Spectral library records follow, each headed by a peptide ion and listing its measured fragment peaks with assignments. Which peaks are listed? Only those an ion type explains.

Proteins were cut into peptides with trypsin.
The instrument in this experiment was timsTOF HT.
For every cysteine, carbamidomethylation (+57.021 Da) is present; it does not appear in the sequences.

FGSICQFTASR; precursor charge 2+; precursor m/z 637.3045
274.118 7.3 <b3-H2O>
292.131 14.0 <b3>
333.187 21.9 <y3>
426.198 6.8 <y7-H2O++>
434.236 22.8 <y4>
435.194 13.5 <y7++>
491.748 9.6 <y8++>
535.249 7.5 <y9++>
563.767 7.0 <y10++>
581.309 27.0 <y5>
628.294 11.6 <prec-H2O++>
693.297 6.6 <b6>
709.361 45.7 <y6>
822.366 7.0 <b7-H2O>
840.365 7.2 <b7>
869.396 53.5 <y7>
982.479 10.0 <y8>
1126.520 6.6 <y10>
1273.600 100.0 <prec>
Confidence: confident, 99%